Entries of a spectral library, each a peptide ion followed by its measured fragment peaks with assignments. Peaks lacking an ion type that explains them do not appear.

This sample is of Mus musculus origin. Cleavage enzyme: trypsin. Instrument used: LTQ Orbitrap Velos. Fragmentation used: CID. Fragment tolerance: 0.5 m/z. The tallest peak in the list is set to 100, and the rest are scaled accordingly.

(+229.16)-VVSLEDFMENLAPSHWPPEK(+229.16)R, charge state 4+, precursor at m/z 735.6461
682.08(100) "y9++"
717.59(78) "y10++"
754.07(34) "b11++"
895.76(24) "y13++"
831.18(23) "y12++"
1019.50(23) "b7"
872.47(23) "b6"
774.00(21) "y11++"
873.58(10) "b6 13C"
1020.47(10) "b7 13C"
428.29(9) "b2"
961.21(8) "y14++"
1150.54(6) "b8"
757.41(6) "b5"
855.54(4) "y5"
1151.50(3) "b8 13C"
610.38(3) "b4-H2O"
1279.58(3) "b9"
1280.65(3) "b9 13C"
Confidence in the match: 0.99

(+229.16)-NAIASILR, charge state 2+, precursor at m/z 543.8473
535.07(100) "p-H2O++"
912.53(45) "b7"
799.43(35) "b6"
686.44(27) "b5"
599.32(25) "b4"
743.48(24) "y7"
781.43(19) "b6-H2O"
415.20(17) "b2"
175.14(17) "y1"
559.46(15) "y5"
668.39(14) "b5-H2O"
500.35(10) "a3"
913.48(6) "b7 13C"
Confidence in the match: 0.99